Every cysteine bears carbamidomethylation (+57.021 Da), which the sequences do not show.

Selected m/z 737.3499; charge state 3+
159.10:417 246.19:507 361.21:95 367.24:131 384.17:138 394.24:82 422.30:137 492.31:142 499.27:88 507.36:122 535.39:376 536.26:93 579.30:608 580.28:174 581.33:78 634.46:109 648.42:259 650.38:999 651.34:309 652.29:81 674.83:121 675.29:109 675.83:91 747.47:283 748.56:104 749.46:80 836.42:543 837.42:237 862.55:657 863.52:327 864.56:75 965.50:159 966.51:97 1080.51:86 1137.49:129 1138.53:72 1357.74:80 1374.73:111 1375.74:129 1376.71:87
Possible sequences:
#1 IGNHIIVDPNGDEWASMDAR (0.99)
Mass error: +2.6 ppm
Explained intensity: 86%
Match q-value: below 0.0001
Protein's organism: Nitrosopumilus maritimus
Observed mass: 2209.028 Da
Order not shown by the fragments: I1-H4, P9-N10, A19-R20
Annotated peaks: 650.38 (y6); 862.55 (b8); 579.30 (y5); 836.42 (y7); 246.19 (y2); 159.10 (Imm-W); 535.39 (b5); 863.52 (b8 M+1); 651.34 (y6 M+1); 747.47 (b7); 648.42 (b6); 837.42 (y7 M+1); 580.28 (y5 M+1); 965.50 (y8); 492.31 (y4); 422.30 (b4); 1137.49 (y10); 507.36 (a5); 674.83 (y12++); 1374.73 (b13); 748.56 (b7 M+1); 966.51 (y8 M+1); 361.21 (y3); 536.26 (b5 M+1); 1080.51 (y9); 394.24 (a4); 1357.74 (b13-NH3); 1138.53 (y10 M+1)

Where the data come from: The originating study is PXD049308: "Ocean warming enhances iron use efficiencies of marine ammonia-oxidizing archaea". Sample from Nitrosopumilus maritimus SCM1. Conditions of this sample: strain: SCM1; material: whole cells; medium: trace metal clean medium with 1 mM ammonia. Peptides were generated by digestion with trypsin. MS/MS acquired on Orbitrap Fusion. Fragments were measured at unit resolution, so match them within 0.5 m/z.